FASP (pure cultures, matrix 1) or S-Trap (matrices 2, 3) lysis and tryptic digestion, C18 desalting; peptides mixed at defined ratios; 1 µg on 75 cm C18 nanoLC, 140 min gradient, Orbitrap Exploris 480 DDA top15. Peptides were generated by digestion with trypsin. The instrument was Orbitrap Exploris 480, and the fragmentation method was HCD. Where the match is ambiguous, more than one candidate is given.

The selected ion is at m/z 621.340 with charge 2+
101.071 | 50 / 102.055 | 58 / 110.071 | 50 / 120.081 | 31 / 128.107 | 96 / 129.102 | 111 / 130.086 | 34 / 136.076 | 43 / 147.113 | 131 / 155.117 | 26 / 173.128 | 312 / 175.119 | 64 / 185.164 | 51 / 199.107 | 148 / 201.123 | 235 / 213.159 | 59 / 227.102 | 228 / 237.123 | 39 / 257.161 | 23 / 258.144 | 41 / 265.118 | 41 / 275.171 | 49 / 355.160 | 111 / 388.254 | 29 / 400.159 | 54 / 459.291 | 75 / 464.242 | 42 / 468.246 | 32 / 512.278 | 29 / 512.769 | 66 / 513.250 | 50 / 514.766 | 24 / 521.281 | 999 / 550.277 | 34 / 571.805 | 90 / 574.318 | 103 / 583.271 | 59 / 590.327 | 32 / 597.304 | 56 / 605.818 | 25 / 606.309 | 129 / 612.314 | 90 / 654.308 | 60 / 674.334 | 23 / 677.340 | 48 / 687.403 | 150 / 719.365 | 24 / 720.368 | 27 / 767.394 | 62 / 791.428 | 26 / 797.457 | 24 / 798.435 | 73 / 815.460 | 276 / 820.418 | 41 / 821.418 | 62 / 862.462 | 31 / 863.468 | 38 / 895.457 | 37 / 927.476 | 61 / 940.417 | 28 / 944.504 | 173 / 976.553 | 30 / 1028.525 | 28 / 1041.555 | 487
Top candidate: VTPEQLDALQK, probability 99%
PTMs: none | Formula: C54H92N14O19 | Explained intensity: 74% | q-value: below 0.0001 | Stretches of unproven order: none
Fragment assignments: 147.113: y1 +K | 275.171: y2 +Q | 388.254: y3 +L | 459.291: y4 +A | 574.318: y5 +D | 687.403: y6 +L | 815.460: y7 +Q | 944.504: y8 +E | 1041.555: y9 +P | 521.281: y9²⁺ | 571.805: y10²⁺ +T | 201.123: b2 +VT | 129.102: y1-H2O | 130.086: y1-NH3 | 257.161: y2-H2O | 258.144: y2-NH3 | 797.457: y7-H2O | 798.435: y7-NH3 | 927.476: y8-NH3 | 464.242: y8-NH3²⁺ | 512.278: y9-H2O²⁺ | 512.769: y9-NH3²⁺ | 173.128: a2 | 199.107: TP internal | 227.102: PE internal | 355.160: PEQ internal | 468.246: PEQL internal | 583.271: PEQLD internal | 654.308: PEQLDA internal | 101.071: Q immonium | 102.055: E immonium
Further peaks fit a co-eluting peptide: DFHIPAEEVTETEGKR/3 at m/z 619.97, with 175.119: y1 | 400.159: b3 | 590.327: y5 | 719.365: y6 | 820.418: y7